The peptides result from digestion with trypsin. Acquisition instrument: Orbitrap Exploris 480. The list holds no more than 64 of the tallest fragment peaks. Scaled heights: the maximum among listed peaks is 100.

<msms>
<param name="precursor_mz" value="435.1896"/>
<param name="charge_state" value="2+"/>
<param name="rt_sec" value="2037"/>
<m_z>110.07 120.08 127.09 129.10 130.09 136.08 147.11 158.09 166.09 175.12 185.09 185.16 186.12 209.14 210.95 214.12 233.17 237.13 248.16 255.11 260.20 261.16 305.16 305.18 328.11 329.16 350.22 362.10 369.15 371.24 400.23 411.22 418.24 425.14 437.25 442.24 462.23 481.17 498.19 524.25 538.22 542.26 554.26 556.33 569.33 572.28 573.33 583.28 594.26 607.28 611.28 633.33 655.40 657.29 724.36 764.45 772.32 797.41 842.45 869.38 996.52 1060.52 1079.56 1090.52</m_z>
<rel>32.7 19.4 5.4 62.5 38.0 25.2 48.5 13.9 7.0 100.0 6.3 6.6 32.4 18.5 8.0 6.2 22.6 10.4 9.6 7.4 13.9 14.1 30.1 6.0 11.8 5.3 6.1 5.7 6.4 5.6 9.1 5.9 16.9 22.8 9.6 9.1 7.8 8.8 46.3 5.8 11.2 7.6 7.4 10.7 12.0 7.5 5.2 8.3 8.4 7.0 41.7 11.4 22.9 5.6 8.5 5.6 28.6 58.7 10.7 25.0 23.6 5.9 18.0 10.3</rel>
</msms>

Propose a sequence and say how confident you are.
PDDMYTK (99%)

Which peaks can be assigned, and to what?
147.11 -> y1 | 248.16 -> y2 | 411.22 -> y3 | 542.26 -> y4 | 657.29 -> y5 | 772.32 -> y6 | 328.11 -> b3 | 129.10 -> y1-H2O | 130.09 -> y1-NH3 | 524.25 -> y4-H2O | 185.09 -> a2 | 136.08 -> imm Y

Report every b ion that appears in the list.
b3.

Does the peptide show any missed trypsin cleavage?
There are none.